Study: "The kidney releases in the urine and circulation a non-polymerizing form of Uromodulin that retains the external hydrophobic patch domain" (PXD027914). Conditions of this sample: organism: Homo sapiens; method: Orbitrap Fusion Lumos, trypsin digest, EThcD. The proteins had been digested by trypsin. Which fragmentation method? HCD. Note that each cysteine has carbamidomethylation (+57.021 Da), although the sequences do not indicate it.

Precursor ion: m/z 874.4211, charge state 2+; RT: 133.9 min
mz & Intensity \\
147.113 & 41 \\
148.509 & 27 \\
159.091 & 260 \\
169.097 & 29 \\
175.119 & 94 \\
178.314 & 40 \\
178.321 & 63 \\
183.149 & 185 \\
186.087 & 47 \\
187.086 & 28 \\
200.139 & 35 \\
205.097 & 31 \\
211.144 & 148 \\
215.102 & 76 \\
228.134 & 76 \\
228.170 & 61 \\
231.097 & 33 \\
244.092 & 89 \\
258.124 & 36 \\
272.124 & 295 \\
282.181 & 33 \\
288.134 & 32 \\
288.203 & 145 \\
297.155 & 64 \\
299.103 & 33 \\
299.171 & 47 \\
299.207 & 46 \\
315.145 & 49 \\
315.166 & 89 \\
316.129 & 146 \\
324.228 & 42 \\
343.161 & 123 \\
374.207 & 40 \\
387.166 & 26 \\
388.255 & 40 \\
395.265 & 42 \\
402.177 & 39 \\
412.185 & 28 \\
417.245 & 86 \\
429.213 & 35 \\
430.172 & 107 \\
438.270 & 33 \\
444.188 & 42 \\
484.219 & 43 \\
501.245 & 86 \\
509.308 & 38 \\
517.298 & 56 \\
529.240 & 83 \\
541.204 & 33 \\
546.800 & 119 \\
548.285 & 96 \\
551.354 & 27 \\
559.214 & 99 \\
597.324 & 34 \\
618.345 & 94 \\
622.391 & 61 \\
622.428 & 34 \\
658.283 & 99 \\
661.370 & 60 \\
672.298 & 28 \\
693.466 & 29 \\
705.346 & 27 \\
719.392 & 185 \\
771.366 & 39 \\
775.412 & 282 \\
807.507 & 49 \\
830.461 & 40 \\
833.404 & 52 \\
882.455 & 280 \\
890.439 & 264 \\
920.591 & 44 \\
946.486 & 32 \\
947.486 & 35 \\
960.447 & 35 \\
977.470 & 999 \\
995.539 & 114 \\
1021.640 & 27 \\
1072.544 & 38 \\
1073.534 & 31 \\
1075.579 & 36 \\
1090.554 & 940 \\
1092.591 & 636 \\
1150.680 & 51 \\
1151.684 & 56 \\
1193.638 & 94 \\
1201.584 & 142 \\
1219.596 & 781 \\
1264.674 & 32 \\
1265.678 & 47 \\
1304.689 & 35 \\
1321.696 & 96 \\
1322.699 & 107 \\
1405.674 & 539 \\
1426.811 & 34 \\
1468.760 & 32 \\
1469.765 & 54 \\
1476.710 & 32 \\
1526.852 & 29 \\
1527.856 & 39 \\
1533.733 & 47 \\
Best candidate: VDGAWELSDNLMELR
Reliability: 50%
Lower-ranked matches: VDGAWEISDNLMELR (confidence 50%)
I/L variants: identical fragment masses.
Precursor neutral mass: 1746.828 Da
Identified fragments, taking the likeliest candidate: W immonium (159.09) | y(1)+ (175.12) | internal-NL-CO (200.14) | b(2)+ (215.10) | internal-NL (228.13) | internal-DGA (244.09) | internal-AW (258.12) | b(3)+ (272.12) | internal-WE-CO (288.13) | y(2)+ (288.20) | internal-GAW (315.15) | a(4)+ (315.17) | internal-WE (316.13) | b(4)+ (343.16) | internal-AWE (387.17) | y(3)+ (417.25) | internal-WEL (429.21) | internal-DGAW (430.17) | internal-GAWE (444.19) | a(5)+ (501.25) | b(5)+ (529.24) | y(4)+ (548.29) | b(6)+ (658.28) | y(5)+ (661.37) | b(7)+ (771.37) | y(6)+ (775.41) | y(7)+ (890.44) | y(8)-NH3+ (960.45) | y(8)+ (977.47) | y(9)-H2O+ (1072.54) | y(9)-NH3+ (1073.53) | y(9)+ (1090.55) | y(10)-H2O+ (1201.58) | y(10)+ (1219.60) | y(11)+ (1405.67) | y(12)+ (1476.71) | y(13)+ (1533.73)
Likely also present: VKAPILANITEFGATPLYTTEQLK/3 at m/z 873.49, with y(1)+ (147.11) | b(2)+ (228.17) | b(3)+ (299.21) | y(3)+ (388.26) | y(4)+ (517.30) | y(5)+ (618.35) | b(6)+ (622.43) | b(7)+ (693.47) | y(6)+ (719.39) | b(8)+ (807.51) | y(7)+ (882.46) | b(9)+ (920.59) | y(8)+ (995.54) | b(10)+ (1021.64) | y(9)+ (1092.59) | b(11)+ (1150.68) | y(10)+ (1193.64) | y(11)+ (1264.67) | y(12)+ (1321.70) | y(13)+ (1468.76) | b(15)+ (1526.85)